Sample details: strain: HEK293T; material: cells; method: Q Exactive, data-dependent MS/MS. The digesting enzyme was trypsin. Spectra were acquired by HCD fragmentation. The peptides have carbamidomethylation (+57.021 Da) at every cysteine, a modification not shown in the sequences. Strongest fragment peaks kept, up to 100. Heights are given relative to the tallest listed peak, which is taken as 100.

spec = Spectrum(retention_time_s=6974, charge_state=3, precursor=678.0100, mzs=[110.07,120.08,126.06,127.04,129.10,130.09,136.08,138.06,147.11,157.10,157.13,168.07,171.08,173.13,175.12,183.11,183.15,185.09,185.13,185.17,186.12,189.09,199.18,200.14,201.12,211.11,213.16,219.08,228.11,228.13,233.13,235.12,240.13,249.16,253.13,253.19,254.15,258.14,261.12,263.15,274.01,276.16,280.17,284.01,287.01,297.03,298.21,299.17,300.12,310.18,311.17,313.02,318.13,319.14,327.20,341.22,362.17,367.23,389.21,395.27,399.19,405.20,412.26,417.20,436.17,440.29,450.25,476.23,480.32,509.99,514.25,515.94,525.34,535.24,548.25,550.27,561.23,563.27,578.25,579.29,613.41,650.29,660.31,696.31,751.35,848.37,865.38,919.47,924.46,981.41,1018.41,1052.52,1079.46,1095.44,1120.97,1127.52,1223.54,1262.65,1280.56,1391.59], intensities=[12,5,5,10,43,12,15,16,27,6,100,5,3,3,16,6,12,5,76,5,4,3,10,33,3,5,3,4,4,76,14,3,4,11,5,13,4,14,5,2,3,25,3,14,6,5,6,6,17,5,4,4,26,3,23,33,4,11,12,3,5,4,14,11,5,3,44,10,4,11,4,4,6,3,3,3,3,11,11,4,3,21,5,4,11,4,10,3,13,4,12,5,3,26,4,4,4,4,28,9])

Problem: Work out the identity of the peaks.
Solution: 147.11 is y1, 276.16 is y2, 405.20 is y3, 476.23 is y4, 563.27 is y5, 650.29 is y6, 751.35 is y7, 865.38 is y8, 1095.44 is y10, 1223.54 is y11, 1280.56 is y12, 924.46 is y17++, 185.13 is b2, 298.21 is b3, 412.26 is b4, 525.34 is b5, 129.10 is y1-H2O, 130.09 is y1-NH3, 258.14 is y2-H2O, 848.37 is y8-NH3, 1391.59 is y13-NH3, 696.31 is y13-NH3++, 157.13 is a2, 327.20 is int. NLV, 341.22 is int. LIN, 440.29 is int. INLV

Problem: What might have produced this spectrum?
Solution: ALINLVQGKDDNTSSAEEK
Confidence: 0.99

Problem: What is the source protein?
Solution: Fanconi anemia group B protein (FANCB, Q8NB91), residues 425 to 443.

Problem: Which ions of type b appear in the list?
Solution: b2, b3, b4 and b5.